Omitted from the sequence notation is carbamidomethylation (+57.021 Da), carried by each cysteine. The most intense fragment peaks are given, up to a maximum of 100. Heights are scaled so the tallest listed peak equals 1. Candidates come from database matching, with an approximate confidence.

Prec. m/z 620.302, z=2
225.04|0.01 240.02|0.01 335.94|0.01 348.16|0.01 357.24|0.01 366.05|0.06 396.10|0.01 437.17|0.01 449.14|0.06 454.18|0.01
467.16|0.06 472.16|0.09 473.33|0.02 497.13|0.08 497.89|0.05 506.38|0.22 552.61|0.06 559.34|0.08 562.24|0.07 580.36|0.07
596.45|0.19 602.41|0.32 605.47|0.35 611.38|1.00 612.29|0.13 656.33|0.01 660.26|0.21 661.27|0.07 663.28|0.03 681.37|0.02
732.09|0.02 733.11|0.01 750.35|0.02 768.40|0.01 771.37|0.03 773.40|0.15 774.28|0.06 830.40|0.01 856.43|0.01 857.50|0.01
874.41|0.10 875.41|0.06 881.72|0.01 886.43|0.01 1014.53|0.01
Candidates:
1. [+26.0157]-SDHTLTSPGGGGK | 0.85
Bonds covered: 6 of 12
Taxon: Homo sapiens
Measured neutral mass: 1238.589 Da
Order taken from the database: S1-D2, P8-K13
Matched peaks: 366.05 b3, 449.14 b4-H2O, 467.16 b4, 472.16 y6, 473.33 y6 isotope, 506.38 y11 2+, 559.34 y7, 562.24 b5-H2O, 580.36 b5, 611.38 prec-H2O 2+, 660.26 y8, 661.27 y8 isotope, 663.28 b6-H2O, 681.37 b6, 773.40 y9, 774.28 y9 isotope, 874.41 y10, 875.41 y10 isotope

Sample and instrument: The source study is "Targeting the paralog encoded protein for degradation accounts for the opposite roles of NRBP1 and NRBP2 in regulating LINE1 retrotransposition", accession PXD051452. Source organism: Homo sapiens. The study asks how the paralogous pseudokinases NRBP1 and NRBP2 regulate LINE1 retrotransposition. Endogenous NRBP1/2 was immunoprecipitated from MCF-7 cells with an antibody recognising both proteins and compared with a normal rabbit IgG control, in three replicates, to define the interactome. Sample details: strain: MCF-7; material: cells; extract: immunoprecipitate, in-gel trypsin digest. Proteolysis: trypsin. Expect fragment mass errors of up to 0.5 m/z.